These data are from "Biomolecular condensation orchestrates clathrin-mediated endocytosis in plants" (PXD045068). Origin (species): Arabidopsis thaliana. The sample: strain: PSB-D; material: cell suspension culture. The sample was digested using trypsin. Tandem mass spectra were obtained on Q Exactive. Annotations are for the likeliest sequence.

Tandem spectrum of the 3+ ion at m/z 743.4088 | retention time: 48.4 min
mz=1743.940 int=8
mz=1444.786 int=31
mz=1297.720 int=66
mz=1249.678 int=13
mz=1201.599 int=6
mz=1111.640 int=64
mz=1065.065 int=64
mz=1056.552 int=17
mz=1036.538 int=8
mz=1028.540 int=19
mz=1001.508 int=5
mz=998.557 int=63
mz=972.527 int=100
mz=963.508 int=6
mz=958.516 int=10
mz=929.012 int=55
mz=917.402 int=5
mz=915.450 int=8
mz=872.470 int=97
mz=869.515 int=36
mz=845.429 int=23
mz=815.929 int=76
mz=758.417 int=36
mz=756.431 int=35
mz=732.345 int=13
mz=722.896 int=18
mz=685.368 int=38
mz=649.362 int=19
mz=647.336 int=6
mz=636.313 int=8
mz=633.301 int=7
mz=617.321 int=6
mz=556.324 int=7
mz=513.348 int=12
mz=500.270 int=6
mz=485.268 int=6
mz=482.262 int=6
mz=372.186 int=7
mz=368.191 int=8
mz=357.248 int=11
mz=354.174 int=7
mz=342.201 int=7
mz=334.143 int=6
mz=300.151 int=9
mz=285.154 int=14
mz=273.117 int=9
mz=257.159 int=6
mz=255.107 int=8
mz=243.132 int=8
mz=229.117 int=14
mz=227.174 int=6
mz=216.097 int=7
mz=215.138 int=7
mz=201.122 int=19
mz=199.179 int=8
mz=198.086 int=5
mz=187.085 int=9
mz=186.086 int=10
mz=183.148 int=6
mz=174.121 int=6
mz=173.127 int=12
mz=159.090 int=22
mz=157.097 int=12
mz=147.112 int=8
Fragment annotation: 147.112 (y1), 357.248 (y3), 513.348 (y4), 756.431 (y6), 869.515 (y7), 998.557 (y8), 1111.640 (y9), 556.324 (y9(2+)), 1297.720 (y10), 649.362 (y10(2+)), 1444.786 (y11), 722.896 (y11(2+)), 758.417 (y12(2+)), 815.929 (y13(2+)), 1743.940 (y14), 872.470 (y14(2+)), 929.012 (y15(2+)), 972.527 (y16(2+)), 1065.065 (y18(2+)), 157.097 (b2), 285.154 (b3), 372.186 (b4), 485.268 (b5), 1056.552 (y18-NH3(2+)), 354.174 (b4-H2O), 257.159 (a3), 173.127 (int(SL-CO)), 186.086 (int(GQ)), 198.086 (int(QS-H2O)), 199.179 (int(LL-CO)), 201.122 (int(SL)), 215.138 (int(LE-CO)), 216.097 (int(QS)), 227.174 (int(LL)), 229.117 (int(LD)), 243.132 (int(LE)), 255.107 (int(GQS-H2O)), 273.117 (int(GQS)), 300.151 (int(LDA)), 342.201 (int(LLD)), 159.090 (imm W)
ID: VGQSLLDAFWLEINERPLK (0.99)
Modified residues: none
Error: +2.0 ppm
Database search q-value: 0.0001